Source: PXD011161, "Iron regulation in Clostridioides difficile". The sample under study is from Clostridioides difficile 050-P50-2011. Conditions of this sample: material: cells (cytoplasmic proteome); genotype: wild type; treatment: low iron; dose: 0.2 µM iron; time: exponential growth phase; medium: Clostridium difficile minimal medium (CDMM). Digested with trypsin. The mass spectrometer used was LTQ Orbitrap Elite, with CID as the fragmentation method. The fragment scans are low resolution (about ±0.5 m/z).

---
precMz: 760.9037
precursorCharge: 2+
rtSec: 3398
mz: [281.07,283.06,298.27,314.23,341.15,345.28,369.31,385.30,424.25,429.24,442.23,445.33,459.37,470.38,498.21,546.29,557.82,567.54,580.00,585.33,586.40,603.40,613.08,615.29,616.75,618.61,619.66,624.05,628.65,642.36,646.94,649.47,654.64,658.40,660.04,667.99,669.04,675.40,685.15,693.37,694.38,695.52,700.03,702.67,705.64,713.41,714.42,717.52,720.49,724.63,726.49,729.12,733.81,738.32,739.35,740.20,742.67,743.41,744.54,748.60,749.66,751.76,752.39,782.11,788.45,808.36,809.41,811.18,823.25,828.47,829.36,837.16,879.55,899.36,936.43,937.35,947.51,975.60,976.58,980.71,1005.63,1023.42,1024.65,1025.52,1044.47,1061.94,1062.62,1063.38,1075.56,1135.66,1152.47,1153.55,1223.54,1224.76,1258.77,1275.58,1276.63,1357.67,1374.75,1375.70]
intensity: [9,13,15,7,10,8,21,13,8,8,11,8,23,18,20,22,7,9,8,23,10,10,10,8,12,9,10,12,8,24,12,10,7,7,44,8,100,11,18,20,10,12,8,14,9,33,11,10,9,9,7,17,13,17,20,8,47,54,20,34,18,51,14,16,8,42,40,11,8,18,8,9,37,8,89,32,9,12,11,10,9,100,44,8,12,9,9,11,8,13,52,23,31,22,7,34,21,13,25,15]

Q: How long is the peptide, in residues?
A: It has 15 residues.

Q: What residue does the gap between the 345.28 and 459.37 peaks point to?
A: The spacing comes out at 114.09. That corresponds to asparagine (N), residue mass 114.04.

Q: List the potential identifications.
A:
1. AILAESGADFSNVVK (near certain, 99%)

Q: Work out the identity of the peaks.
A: {"y10": 1023.42, "y13(2+)": 669.04, "y9": 936.43, "y11": 1152.47, "precursor-H2O(2+)": 751.76, "y7": 808.36, "y8": 879.55, "b13": 1275.58, "b8": 713.41, "y9 iso1": 937.35, "y12": 1223.54, "b14": 1374.75, "b7": 642.36, "b6": 585.33, "y11 iso1": 1153.55, "y4": 459.37, "y5": 546.29, "b4": 369.31, "b13 iso1": 1276.63, "y6": 693.37, "b5": 498.21, "b9": 828.47, "a5": 470.38, "b3": 298.27, "b14 iso1": 1375.70, "b14-NH3": 1357.67, "b11-H2O": 1044.47, "b10": 975.60, "y6-H2O": 675.40, "b8 iso1": 714.42, "y4-NH3": 442.23, "b6 iso1": 586.40, "a4": 341.15, "y6 iso1": 694.38, "b11": 1062.62, "a10": 947.51, "b9 iso1": 829.36, "y3": 345.28}

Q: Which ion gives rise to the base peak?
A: The signal at m/z 1023.42 is annotated y10: the last 10 residues (SGADFSNVVK), charge 1+.

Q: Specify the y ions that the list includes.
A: y3, y4, y5, y6, y7, y8, y9, y10, y11, y12 and y13.